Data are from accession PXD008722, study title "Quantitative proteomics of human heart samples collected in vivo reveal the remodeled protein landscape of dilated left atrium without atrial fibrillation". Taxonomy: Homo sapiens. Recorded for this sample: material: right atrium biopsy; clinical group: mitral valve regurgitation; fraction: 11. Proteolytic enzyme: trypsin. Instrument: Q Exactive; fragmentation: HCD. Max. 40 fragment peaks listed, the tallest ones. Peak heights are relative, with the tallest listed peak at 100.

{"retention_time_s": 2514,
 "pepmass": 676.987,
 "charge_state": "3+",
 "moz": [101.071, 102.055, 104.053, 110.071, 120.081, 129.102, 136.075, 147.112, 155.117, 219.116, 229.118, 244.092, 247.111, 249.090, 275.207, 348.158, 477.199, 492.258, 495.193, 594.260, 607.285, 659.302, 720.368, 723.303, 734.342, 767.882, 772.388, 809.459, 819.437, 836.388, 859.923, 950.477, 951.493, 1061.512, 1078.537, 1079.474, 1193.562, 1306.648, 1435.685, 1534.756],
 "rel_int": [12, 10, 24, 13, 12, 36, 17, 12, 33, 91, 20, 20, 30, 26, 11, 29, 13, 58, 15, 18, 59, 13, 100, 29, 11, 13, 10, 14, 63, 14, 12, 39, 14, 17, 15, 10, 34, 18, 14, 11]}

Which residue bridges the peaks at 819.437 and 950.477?
A gap of 131.040 fits methionine (M), residue mass 131.040.

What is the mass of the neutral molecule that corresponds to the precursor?
(m/z − 1.00728) × 3 = 2027.939 Da.

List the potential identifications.
M[Oxidation]VTM[Oxidation]VEIDQMVIDGC[Carbamidomethyl]KK (0.99)

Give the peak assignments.
m/z 101.071: Imm-Q
m/z 102.055: Imm-E
m/z 104.053: Imm-M
m/z 129.102: y1-H2O
m/z 147.112: y1
m/z 219.116: a2
m/z 229.118: int VE
m/z 244.092: int DQ
m/z 247.111: b2
m/z 249.090: int TM[Oxidation]
m/z 275.207: y2
m/z 348.158: b3
m/z 477.199: int TM[Oxidation]VE
m/z 492.258: y4
m/z 495.193: b4
m/z 594.260: b5
m/z 607.285: y5
m/z 659.302: b6-CH4SO
m/z 720.368: y6
m/z 723.303: b6
m/z 767.882: y13(2+)
m/z 772.388: b7-CH4SO
m/z 819.437: y7
m/z 836.388: b7
m/z 950.477: y8
m/z 1061.512: y9-NH3
m/z 1078.537: y9
m/z 1079.474: b9
m/z 1193.562: y10
m/z 1306.648: y11
m/z 1435.685: y12
m/z 1534.756: y13

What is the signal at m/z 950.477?
The peak at m/z 950.477 is assigned to y8, which represents the last 8 residues (MVIDGCKK), charge 1+.

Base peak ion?
The m/z 720.368 peak is y6, meaning the last 6 residues (IDGCKK), charge 1+.

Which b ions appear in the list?
b2, b3, b4, b5, b6, b7 and b9.

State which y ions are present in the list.
y1, y2, y4, y5, y6, y7, y8, y9, y10, y11, y12 and y13.